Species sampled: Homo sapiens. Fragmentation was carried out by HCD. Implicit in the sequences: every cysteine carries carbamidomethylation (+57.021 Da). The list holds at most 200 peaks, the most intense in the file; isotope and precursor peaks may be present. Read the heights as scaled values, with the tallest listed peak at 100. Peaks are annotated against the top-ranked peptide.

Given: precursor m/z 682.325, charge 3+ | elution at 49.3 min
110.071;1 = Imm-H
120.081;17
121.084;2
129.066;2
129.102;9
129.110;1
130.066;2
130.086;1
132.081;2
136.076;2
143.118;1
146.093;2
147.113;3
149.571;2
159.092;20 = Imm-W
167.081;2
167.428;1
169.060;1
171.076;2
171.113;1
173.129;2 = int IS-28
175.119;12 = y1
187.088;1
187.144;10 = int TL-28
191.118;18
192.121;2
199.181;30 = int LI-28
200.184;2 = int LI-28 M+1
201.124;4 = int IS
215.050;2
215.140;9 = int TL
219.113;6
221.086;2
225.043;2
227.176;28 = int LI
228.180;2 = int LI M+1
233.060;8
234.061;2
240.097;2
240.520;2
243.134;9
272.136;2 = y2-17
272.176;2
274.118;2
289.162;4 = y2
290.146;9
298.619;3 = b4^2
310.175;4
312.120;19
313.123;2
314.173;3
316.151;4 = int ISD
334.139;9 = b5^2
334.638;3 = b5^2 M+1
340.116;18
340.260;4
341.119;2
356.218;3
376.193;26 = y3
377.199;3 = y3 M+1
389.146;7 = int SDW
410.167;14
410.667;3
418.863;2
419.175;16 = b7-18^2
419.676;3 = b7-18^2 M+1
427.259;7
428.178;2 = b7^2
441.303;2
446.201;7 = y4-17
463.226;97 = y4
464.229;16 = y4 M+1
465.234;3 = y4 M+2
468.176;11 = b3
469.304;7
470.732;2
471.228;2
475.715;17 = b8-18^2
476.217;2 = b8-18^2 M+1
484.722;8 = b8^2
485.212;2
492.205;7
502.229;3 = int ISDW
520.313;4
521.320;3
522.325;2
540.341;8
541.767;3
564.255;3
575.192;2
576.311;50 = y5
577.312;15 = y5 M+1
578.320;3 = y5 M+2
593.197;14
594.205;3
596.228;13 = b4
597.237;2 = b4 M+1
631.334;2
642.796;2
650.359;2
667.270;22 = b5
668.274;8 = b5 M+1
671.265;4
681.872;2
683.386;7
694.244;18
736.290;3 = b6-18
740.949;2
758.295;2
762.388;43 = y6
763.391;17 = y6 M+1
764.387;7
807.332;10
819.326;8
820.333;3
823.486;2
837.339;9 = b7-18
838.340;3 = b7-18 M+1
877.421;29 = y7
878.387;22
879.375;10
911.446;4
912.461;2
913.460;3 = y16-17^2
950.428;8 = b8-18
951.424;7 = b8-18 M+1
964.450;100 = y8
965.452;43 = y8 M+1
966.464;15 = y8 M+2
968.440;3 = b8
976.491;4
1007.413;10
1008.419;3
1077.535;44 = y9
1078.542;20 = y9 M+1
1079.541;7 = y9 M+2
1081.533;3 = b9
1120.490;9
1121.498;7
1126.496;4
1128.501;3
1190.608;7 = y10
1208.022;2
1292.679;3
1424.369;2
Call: (ac)-CHQQASTLISDWISSNR, probability 0.90
Modifications: acetylation on the N-terminus
Chemical formula: C85H133N27O30S
Calculated mass: 2043.9432 Da
Explained intensity: 66%
Source protein: Thyrotropin-releasing hormone-degrading ectoenzyme (TRHDE, Q9UKU6)
Residues: 874-890
Protein's organism: Homo sapiens